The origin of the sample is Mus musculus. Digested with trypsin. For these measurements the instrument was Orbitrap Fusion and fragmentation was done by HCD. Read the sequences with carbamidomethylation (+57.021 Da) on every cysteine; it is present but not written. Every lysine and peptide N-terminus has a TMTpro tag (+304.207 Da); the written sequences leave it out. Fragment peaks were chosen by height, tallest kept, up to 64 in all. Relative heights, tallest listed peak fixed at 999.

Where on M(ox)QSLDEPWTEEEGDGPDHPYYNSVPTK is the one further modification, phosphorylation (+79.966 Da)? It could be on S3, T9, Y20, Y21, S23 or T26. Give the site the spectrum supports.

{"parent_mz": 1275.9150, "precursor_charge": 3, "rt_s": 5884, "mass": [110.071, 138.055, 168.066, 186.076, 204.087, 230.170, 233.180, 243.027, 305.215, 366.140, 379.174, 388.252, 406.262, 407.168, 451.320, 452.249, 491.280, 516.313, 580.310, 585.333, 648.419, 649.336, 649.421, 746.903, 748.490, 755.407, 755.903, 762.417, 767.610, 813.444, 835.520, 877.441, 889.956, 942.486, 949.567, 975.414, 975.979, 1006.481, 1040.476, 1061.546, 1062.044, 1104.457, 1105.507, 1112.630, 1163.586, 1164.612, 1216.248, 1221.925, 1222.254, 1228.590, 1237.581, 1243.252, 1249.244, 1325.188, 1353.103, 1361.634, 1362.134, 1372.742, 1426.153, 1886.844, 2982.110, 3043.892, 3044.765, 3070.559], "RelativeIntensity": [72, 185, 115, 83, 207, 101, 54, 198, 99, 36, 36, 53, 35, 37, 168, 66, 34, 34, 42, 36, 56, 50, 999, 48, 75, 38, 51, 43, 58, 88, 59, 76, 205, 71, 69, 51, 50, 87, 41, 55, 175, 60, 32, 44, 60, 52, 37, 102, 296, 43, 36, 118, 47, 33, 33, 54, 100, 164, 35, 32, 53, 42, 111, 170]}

The site turns out to be S3: M(ox)QS(ph)LDEPWTEEEGDGPDHPYYNSVPTK. S3 accounts for b5 at 975.414, b6 at 1104.457 and y21++ at 1361.634, which T9 cannot do. Judged by y13++ at 889.956, b6 at 1104.457 and y9 at 1372.742, the fit is to S3 and not to Y20. There is a fit between y13++ at 889.956, b6 at 1104.457 and y9 at 1372.742 and S3, and none between y13++ at 889.956, b6 at 1104.457 and y9 at 1372.742 and Y21.

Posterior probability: 99%
Explained peaks: 110.071: imm. H | 305.215: intact tag | 407.168: int GPDH | 451.320: y1 | 452.249: b1 | 516.313: b2-CH4SO | 580.310: b2 | 649.336: b3-H3PO4 | 649.421: y3 | 748.490: y4 | 755.407: y10++ | 755.903: y10++ isotope | 762.417: b4-H3PO4 | 835.520: y5 | 877.441: b5-H3PO4 | 889.956: y13++ | 949.567: y6 | 975.414: b5 | 975.979: y15++ | 1006.481: b6-H3PO4 | 1104.457: b6 | 1112.630: y7 | 1243.252: parent-H3PO4+++ | 1361.634: y21++ | 1362.134: y21++ isotope | 1372.742: y9 | 1426.153: y22++